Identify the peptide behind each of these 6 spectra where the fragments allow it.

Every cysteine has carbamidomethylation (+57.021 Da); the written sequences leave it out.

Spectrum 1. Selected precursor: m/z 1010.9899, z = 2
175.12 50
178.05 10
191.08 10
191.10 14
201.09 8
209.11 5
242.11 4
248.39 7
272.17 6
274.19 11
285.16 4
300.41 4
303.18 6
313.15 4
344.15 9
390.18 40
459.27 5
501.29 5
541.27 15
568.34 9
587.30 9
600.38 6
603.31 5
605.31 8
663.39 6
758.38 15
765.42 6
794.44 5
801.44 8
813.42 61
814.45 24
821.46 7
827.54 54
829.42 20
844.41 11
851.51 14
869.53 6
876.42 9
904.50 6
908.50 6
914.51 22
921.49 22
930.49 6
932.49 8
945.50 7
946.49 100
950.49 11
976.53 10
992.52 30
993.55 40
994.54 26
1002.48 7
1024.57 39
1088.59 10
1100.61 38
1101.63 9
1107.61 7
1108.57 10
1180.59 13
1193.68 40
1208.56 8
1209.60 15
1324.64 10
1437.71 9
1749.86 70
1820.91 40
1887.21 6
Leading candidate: AEAPGSALDTGTHPGAGGAEVR
Probability correct: 0.90
Peak identities: [(175.12, "y1+"), (201.09, "b2+"), (242.11, "int PGS"), (274.19, "y2+"), (313.15, "int APGS"), (541.27, "int PGSALD"), (605.31, "y13++"), (813.42, "y9+"), (932.49, "y10-H2O+"), (950.49, "y10+"), (1002.48, "p-NH3++"), (1108.57, "y12+"), (1208.56, "b13+"), (1209.60, "y13+"), (1324.64, "y14+"), (1437.71, "y15+"), (1749.86, "y19+"), (1820.91, "y20+")]

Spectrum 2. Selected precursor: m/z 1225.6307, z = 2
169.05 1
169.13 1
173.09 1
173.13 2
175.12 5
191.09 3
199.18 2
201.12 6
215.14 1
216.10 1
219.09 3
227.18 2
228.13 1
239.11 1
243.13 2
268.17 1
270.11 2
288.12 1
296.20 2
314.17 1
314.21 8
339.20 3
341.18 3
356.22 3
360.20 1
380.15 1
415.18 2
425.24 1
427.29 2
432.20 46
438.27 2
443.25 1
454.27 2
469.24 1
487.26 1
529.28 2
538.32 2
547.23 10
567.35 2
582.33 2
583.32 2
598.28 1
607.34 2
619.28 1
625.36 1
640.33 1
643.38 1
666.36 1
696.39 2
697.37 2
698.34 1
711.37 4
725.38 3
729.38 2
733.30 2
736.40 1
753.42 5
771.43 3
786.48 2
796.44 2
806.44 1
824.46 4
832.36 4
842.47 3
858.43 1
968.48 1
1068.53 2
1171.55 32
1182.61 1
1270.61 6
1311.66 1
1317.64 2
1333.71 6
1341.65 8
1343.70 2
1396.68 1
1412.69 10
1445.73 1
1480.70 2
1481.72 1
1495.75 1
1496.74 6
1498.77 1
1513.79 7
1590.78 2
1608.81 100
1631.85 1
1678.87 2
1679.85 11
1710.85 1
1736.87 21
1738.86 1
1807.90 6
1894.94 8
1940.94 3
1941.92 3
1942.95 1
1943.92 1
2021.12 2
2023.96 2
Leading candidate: TVLLESAGAPVAAVPLEVADDPCR
Probability correct: 0.99
Peak identities: [(173.13, "a2+"), (175.12, "y1+"), (199.18, "int LL-CO"), (201.12, "b2+"), (215.14, "int LE-CO"), (216.10, "int SAG"), (227.18, "int LL"), (243.13, "int LE"), (268.17, "int APV"), (270.11, "int ESA-H2O"), (288.12, "int ESA"), (296.20, "b3-H2O+"), (314.21, "b3+"), (339.20, "int APVA"), (356.22, "int LLE"), (415.18, "y3-NH3+"), (427.29, "b4+"), (432.20, "y3+"), (438.27, "int PVAAV"), (443.25, "int LLES"), (538.32, "b5-H2O+"), (547.23, "y4+"), (625.36, "b6-H2O+"), (643.38, "b6+"), (733.30, "y6+"), (753.42, "b8-H2O+"), (771.43, "b8+"), (824.46, "b9-H2O+"), (832.36, "y7+"), (842.47, "b9+"), (1171.55, "y10+"), (1270.61, "y11+"), (1341.65, "y12+"), (1412.69, "y13+"), (1590.78, "y15-H2O+"), (1608.81, "y15+"), (1679.85, "y16+"), (1736.87, "y17+"), (1807.90, "y18+"), (1894.94, "y19+")]

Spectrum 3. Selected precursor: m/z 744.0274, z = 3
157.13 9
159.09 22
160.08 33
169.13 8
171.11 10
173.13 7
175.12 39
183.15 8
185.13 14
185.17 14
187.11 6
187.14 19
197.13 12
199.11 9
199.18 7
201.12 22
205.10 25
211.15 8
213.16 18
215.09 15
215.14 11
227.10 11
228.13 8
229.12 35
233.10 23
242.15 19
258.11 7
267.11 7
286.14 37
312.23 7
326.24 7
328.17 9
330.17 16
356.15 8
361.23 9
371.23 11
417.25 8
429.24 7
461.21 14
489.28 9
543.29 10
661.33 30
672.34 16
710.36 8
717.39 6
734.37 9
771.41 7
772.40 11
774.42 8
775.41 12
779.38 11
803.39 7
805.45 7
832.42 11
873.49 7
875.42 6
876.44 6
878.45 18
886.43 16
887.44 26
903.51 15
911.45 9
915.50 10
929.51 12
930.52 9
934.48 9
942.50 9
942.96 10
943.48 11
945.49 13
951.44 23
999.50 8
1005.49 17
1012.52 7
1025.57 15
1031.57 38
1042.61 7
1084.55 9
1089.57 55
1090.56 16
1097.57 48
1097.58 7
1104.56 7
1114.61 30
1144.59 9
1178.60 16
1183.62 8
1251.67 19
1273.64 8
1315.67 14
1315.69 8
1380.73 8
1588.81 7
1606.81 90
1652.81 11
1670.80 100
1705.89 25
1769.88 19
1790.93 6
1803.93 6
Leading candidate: MTIDVPEEHM[Oxidation]GAVTQLMGVR
Probability correct: 0.90
Peak identities: [(175.12, "y1+"), (205.10, "a2+"), (215.09, "b2-H2O+"), (228.13, "int GAV"), (233.10, "b2+"), (328.17, "b3-H2O+"), (330.17, "int TID"), (356.15, "int PEE"), (461.21, "b4+"), (876.44, "y16-H2O++"), (903.51, "y8+"), (942.96, "y17++"), (999.50, "y18++"), (1031.57, "y10+"), (1114.61, "y11-CH4SO+"), (1178.60, "y11+"), (1251.67, "y12-CH4SO+"), (1315.67, "y12+"), (1606.81, "y15-CH4SO+"), (1652.81, "y15-H2O+"), (1670.80, "y15+"), (1705.89, "y16-CH4SO+"), (1769.88, "y16+")]

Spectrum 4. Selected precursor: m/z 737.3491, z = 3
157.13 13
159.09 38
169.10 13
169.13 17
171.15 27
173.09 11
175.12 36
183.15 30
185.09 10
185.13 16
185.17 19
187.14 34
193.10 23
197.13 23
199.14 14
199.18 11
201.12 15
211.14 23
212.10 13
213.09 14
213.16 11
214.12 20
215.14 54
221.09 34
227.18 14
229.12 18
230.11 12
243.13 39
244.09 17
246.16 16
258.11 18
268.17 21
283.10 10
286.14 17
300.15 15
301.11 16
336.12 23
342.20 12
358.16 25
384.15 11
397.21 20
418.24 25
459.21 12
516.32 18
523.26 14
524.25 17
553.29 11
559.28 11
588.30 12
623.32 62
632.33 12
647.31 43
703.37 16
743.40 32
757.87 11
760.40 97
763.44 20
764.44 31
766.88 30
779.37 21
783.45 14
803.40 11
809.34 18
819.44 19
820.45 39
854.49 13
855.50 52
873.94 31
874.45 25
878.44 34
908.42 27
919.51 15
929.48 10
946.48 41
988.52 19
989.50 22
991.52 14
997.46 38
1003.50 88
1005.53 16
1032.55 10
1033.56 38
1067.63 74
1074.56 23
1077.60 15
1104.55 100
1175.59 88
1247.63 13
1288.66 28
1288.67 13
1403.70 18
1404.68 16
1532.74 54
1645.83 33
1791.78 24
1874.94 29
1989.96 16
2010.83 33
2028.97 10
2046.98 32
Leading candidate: YGDGATIEDLATGWLNDRDK
Probability correct: 0.99
Peak identities: [(159.09, "W immonium"), (193.10, "a2+"), (212.10, "int GAT-H2O"), (221.09, "b2+"), (230.11, "int GAT"), (244.09, "int DGA"), (300.15, "int DLA"), (301.11, "int GDGA"), (336.12, "b3+"), (358.16, "int IED"), (418.24, "y3+"), (459.21, "int TIED"), (588.30, "y10++"), (647.31, "y5+"), (757.87, "y13-H2O++"), (760.40, "y6+"), (766.88, "y13++"), (873.94, "y15++"), (946.48, "y7+"), (1003.50, "y8+"), (1104.55, "y9+"), (1175.59, "y10+"), (1288.66, "y11+"), (1403.70, "y12+"), (1532.74, "y13+"), (1645.83, "y14+"), (1874.94, "y17+"), (1989.96, "y18+"), (2028.97, "y19-H2O+"), (2046.98, "y19+")]

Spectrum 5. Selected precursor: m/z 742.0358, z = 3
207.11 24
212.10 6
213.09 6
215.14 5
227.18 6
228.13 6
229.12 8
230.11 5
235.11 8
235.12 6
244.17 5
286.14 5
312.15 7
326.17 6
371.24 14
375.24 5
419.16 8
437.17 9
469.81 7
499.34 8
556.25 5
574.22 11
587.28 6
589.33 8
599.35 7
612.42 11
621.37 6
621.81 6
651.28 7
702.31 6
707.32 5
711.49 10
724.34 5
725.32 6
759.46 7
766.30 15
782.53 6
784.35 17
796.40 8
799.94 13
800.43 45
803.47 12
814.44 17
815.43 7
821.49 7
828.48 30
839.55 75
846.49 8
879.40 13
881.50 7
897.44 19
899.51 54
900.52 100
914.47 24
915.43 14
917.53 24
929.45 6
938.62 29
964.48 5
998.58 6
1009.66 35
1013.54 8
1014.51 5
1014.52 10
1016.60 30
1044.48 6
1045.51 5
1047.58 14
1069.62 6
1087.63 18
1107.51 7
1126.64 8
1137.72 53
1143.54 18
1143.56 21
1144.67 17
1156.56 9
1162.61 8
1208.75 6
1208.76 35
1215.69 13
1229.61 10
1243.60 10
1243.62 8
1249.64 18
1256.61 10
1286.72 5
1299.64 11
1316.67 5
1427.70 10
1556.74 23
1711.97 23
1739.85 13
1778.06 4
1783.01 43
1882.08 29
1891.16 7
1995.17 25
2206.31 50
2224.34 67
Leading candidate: IDGIEVPDLEVDDPTAEAAVR
Probability correct: 0.90
Peak identities: [(229.12, "b2+"), (286.14, "b3+"), (814.44, "y8+"), (1143.56, "y11+"), (1162.61, "b11-H2O+")]

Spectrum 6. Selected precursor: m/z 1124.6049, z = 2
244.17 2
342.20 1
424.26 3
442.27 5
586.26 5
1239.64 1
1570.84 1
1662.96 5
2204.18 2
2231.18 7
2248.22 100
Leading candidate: RANEDGVELAALPITPQQVAR
Probability correct: 0.60
Peak identities: [(586.26, "b5+"), (1239.64, "b12+"), (1662.96, "y16+")]

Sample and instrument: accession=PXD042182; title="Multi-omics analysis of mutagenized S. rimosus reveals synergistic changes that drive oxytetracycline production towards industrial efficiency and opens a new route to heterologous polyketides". Origin (species): Streptomyces rimosus subsp. rimosus. The peptides come from proteins digested with trypsin. Spectra from Q Exactive HF. Peaks come from MaxQuant's processed lists, in which most multiply charged fragments are given as 1+.